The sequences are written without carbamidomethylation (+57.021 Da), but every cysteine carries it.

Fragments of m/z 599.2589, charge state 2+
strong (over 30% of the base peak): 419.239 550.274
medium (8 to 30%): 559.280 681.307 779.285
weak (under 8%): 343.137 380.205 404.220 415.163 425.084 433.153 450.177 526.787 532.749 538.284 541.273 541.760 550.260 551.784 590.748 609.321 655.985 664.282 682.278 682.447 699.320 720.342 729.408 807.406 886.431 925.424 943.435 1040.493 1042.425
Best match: RGPS[Phospho]WDPFR, near certain, 99%
Modified residues: phosphorylation on S4
Cleavages seen: 2 of 8
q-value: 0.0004
Taxon: Homo sapiens
Measured neutral mass: 1196.503 Da
Residues the ladder does not order: R1-S4, W5-D6, P7-R9
Annotation: 550.274 precursor-H3PO4++ | 419.239 y3+ | 681.307 b6-H3PO4+ | 779.285 b6+ | 720.342 y5+ | 380.205 b4-H3PO4+ | 886.431 y7-H3PO4+ | 590.748 precursor-NH3++ | 925.424 b8-H3PO4+ | 943.435 y8-H3PO4+

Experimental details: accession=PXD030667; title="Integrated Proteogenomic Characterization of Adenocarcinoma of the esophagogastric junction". Sample from Homo sapiens. Proteins were cut into peptides with trypsin. Note that the instrument was autoflex.